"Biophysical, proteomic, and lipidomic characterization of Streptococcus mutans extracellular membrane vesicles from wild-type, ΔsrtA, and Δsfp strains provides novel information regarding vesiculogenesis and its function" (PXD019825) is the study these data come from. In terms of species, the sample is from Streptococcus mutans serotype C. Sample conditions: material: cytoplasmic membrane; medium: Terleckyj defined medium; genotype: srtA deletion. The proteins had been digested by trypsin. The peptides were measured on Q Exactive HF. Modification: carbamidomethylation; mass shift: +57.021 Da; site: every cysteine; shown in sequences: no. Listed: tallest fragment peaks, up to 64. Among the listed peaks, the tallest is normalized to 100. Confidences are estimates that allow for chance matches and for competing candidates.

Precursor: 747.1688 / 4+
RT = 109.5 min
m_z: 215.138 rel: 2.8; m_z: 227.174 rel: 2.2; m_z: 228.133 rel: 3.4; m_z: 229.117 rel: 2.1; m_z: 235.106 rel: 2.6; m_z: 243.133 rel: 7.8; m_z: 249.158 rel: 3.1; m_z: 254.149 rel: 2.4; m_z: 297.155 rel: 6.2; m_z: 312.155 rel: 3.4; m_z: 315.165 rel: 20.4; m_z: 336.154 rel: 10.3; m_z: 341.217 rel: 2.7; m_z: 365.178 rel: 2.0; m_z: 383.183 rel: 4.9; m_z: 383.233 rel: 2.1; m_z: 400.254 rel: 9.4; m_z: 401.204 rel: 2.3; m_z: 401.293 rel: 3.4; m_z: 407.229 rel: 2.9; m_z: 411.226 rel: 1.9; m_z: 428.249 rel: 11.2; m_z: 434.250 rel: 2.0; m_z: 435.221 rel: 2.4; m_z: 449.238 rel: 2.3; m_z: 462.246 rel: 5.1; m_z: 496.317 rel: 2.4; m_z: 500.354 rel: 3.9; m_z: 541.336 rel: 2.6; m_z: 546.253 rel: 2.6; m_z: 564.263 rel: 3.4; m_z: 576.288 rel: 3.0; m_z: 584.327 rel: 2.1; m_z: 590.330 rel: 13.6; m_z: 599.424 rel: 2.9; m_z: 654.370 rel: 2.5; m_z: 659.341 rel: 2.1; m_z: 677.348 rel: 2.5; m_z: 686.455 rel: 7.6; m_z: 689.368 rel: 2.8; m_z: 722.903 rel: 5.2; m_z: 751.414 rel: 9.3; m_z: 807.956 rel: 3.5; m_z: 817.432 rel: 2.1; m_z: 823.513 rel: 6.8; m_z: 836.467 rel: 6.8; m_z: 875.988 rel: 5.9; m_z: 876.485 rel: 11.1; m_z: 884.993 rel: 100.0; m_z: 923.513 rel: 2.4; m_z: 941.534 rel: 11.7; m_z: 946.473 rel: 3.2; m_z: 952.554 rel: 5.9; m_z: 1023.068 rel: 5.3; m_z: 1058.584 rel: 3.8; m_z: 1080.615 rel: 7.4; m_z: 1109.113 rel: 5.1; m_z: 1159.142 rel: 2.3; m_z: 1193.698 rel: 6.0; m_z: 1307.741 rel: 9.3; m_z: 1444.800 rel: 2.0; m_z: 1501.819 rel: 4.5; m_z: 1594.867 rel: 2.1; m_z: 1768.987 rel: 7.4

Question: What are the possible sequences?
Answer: LSNLIEVTAYIPGIGHNLQEHSVVLIR
Estimated confidence: 99%

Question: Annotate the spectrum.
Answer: internal IE-CO 215.138; internal LI 227.174; internal NL 228.133; internal EV 229.117; internal AY 235.106; internal IE 243.133; b3-H2O 297.155; b3 315.165; internal TAY 336.154; internal NLI 341.217; a4 400.254; internal EVTA 401.204; b4-NH3 411.226; b4 428.249; internal VTAY 435.221; internal TAYI 449.238; internal PGIGH 462.246; y4 500.354; b5 541.336; internal PGIGHN 576.288; y16 3+ 590.330; y5 599.424; y11 2+ 654.370; y6 686.455; y12 2+ 722.903; y13 2+ 751.414; y14 2+ 807.956; y7 823.513; y15 2+ 836.467; y16-H2O 2+ 875.988; y16-NH3 2+ 876.485; y16 2+ 884.993; b9-H2O 923.513; b9 941.534; y8 952.554; y18 2+ 1023.068; y19 2+ 1058.584; y9 1080.615; y20 2+ 1109.113; y10 1193.698; y11 1307.741; y12 1444.800; y13 1501.819; y16 1768.987

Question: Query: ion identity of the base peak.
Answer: m/z 884.993, ion y16 2+, the last 16 residues (PGIGHNLQEHSVVLIR), charge 2+.

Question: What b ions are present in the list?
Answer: b3, b4, b5 and b9.